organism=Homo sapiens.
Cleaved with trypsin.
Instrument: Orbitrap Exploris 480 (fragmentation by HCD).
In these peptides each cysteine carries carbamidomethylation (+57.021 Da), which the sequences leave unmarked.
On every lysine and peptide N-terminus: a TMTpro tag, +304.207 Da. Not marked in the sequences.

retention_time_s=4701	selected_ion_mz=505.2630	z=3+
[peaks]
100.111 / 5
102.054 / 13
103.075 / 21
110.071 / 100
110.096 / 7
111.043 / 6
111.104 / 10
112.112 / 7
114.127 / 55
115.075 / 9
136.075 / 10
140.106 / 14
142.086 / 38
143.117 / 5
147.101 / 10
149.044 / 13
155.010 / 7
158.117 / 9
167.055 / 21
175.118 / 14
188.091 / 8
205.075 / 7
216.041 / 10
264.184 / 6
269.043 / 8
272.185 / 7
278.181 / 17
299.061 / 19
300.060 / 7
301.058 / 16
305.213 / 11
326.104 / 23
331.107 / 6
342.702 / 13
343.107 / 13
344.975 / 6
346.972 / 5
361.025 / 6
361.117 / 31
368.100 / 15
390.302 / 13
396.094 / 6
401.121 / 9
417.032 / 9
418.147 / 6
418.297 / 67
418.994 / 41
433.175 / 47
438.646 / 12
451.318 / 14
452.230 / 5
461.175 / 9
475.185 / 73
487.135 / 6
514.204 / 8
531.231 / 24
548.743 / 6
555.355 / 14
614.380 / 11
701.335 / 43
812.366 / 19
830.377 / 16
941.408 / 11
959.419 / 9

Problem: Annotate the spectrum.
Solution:
175.12 → y1
418.15 → y2
531.23 → y3
701.34 → y5
830.38 → y6
959.42 → y7
548.74 → y8^2
418.30 → b1
555.36 → b2
278.18 → b2^2
342.70 → b3^2
401.12 → y2-17
514.20 → y3-17
812.37 → y6-18
941.41 → y7-18
390.30 → a1
102.05 → imm E
110.07 → imm H
136.08 → imm Y
216.04 → imm Y(ph)
305.21 → tag ion

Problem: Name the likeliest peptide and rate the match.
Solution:
1. LHEEGIIY(+79.97)R	0.99

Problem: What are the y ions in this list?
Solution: y1, y2, y3, y5, y6, y7 and y8.